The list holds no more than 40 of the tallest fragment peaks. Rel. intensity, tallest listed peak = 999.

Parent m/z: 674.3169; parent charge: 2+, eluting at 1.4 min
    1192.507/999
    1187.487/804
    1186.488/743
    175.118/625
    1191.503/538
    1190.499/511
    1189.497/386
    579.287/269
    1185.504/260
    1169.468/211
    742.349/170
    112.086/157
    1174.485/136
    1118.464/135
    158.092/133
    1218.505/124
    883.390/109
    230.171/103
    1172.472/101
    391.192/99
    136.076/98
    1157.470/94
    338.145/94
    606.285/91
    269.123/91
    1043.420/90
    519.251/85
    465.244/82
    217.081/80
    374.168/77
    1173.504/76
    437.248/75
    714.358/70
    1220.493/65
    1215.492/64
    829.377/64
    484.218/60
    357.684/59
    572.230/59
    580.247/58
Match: [TMTpro]-C[Carbamidomethyl]NYSQSER
Confidence: secure, 99%
Next best: none close
Mods: a TMTpro tag on the N-terminus and carbamidomethylation on C1
Cleavages seen: 6 of 7
Source protein: Zinc finger CCCH-type antiviral protein 1 (ZC3HAV1, Q7Z2W4)
Taxon: Homo sapiens
Observed mass: 1346.619 Da
Stretches of unproven order: S6-E7
Marked peaks:
    1192.507/999 [?]
    1187.487/804 [?]
    1186.488/743 [?]
    175.118/625 [y1]
    1191.503/538 [?]
    1190.499/511 [?]
    1189.497/386 [?]
    579.287/269 [b2]
    1185.504/260 [?]
    1169.468/211 [?]
    742.349/170 [b3]
    112.086/157 [Imm-R-NH3]
    1174.485/136 [?]
    1118.464/135 [?]
    158.092/133 [y1-NH3]
    1218.505/124 [?]
    883.390/109 [y7]
    230.171/103 [?]
    1172.472/101 [?]
    391.192/99 [y3]
    136.076/98 [Imm-Y]
    1157.470/94 [?]
    338.145/94 [?]
    606.285/91 [y5]
    269.123/91 [?]
    1043.420/90 [?]
    519.251/85 [y4]
    465.244/82 [b1]
    217.081/80 [?]
    374.168/77 [y3-NH3]
    1173.504/76 [b7]
    437.248/75 [a1]
    714.358/70 [a3]
    1220.493/65 [?]
    1215.492/64 [?]
    829.377/64 [b4]
    484.218/60 [?]
    357.684/59 [?]
    572.230/59 [?]
    580.247/58 [?]

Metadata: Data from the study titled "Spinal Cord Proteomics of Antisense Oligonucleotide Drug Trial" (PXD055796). The sample was prepared from Homo sapiens. Sample conditions: run type: fraction series; material: spinal cord tissue; extract: high-pH reversed-phase peptide fraction; fraction: 43. Enzyme: trypsin. Mass spectrometer Orbitrap Astral, fragmentation HCD.